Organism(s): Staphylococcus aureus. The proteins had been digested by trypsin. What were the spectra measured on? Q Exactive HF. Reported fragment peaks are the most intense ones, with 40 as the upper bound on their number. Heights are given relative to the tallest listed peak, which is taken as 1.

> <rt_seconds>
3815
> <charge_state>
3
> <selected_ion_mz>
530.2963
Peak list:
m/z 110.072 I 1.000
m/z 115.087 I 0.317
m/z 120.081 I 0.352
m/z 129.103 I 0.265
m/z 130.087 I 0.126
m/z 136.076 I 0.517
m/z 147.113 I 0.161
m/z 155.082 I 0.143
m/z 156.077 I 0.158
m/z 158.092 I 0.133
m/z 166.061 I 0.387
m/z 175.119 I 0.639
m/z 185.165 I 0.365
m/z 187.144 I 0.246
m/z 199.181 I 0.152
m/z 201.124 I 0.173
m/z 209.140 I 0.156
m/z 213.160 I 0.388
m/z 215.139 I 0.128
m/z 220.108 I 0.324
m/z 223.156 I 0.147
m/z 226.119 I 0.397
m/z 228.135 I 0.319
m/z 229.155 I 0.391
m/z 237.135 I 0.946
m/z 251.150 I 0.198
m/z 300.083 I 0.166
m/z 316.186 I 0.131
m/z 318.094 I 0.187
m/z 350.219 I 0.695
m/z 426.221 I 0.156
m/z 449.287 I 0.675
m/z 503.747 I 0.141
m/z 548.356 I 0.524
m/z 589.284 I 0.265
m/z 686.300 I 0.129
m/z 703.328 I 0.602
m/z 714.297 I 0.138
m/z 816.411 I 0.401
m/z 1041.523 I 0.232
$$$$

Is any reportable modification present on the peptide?
No.

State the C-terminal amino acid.
Arginine, symbol R.

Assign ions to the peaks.
175.119 y1; 426.221 y3; 589.284 y4; 703.328 y5; 816.411 y6; 1041.523 y8; 237.135 b2; 350.219 b3; 449.287 b4; 548.356 b5; 158.092 y1-NH3; 686.300 y5-NH3; 209.140 a2; 185.165 internal IV-CO; 213.160 internal IV; 223.156 internal HI-CO; 226.119 internal PQ; 228.135 internal IN; 251.150 internal HI; 110.072 H immonium; 136.076 Y immonium

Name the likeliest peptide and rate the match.
VHIVVPQINYNHR (prob. 99%)

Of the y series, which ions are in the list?
y1, y3, y4, y5, y6 and y8.

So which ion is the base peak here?
m/z 110.072 is labelled H immonium, which refers to the immonium ion of histidine.